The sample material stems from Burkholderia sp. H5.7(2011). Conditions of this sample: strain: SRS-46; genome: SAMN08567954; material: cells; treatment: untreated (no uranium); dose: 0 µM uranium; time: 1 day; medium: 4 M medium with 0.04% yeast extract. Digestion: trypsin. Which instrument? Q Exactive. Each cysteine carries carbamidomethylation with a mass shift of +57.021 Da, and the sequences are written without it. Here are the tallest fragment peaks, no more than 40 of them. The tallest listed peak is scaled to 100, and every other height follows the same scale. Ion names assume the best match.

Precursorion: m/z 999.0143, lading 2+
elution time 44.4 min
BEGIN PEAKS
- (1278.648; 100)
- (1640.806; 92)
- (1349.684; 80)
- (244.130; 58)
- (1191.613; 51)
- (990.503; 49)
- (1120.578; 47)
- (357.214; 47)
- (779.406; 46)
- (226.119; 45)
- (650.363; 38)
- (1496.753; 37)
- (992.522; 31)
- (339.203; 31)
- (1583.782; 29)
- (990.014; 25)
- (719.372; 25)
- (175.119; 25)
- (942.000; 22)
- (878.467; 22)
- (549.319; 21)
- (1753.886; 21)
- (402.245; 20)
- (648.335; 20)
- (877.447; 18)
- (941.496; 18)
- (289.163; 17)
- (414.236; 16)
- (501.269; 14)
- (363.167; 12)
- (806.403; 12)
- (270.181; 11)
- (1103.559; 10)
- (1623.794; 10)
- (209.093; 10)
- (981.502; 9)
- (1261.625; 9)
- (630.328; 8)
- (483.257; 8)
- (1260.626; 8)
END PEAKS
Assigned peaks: 175.12 -> y1 +R, 289.16 -> y2 +N, 402.25 -> y3 +L, 549.32 -> y4 +F, 650.36 -> y5 +T, 779.41 -> y6 +E, 878.47 -> y7 +V, 992.52 -> y8 +N, 1120.58 -> y9 +Q, 1191.61 -> y10 +A, 1278.65 -> y11 +S, 1349.68 -> y12 +A, 1496.75 -> y13 +F, 1583.78 -> y14 +S, 1640.81 -> y15 +G, 1753.89 -> y16 +I, 941.50 -> y17++ +K, 244.13 -> b2 +DK, 357.21 -> b3 +I, 414.24 -> b4 +G, 501.27 -> b5 +S, 648.34 -> b6 +F, 719.37 -> b7 +A, 806.40 -> b8 +S, 877.45 -> b9 +A, 1103.56 -> y9-NH3, 1260.63 -> y11-H2O, 1261.63 -> y11-NH3, 1623.79 -> y15-NH3, 226.12 -> b2-H2O, 339.20 -> b3-H2O, 483.26 -> b5-H2O, 630.33 -> b6-H2O, 990.50 -> p-NH3++, 363.17 -> GSFA internal, 942.00 -> y17++ isotope
Suggested sequence: DKIGSFASAQNVETFLNR, 0.99
Molecular formula: C87H137N25O29
Precursor mass error: +6.3 ppm
Intensity explained: 95%
Backbone bonds with an ion: 17 of 17
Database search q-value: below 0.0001
Precursor neutral mass: 1996.014 Da